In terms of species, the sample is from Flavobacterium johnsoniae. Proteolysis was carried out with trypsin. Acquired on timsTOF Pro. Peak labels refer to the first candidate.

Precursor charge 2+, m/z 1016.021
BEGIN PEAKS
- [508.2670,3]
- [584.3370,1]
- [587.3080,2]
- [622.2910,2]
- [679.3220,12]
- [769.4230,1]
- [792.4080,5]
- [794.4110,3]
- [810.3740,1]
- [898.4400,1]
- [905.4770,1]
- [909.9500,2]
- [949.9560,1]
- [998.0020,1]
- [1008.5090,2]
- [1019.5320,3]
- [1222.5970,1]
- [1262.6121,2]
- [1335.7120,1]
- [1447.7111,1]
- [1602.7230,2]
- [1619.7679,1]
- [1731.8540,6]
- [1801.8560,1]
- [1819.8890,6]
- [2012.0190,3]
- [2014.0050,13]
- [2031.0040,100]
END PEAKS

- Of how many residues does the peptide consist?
  A total of 19 residues.

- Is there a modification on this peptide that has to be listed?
  No, there is none to report.

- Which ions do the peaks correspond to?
    622.2910 y(5)
  679.3220 y(6) +G
  792.4080 y(7) +I
  905.4770 y(8) +I
  1019.5320 y(9) +N
  1262.6121 y(11) +NE
  1447.7111 y(13) +GQ
  1731.8540 y(16) +LGN
  909.9500 y(17)^2 +S
  584.3370 b(6)
  769.4230 b(8) +GQ
  1801.8560 y(17)-NH3
  1222.5970 b(12)-NH3
  1335.7120 b(13)-NH3

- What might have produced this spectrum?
  - LVSLGNGQNENIIGNTMTR (confidence 99%)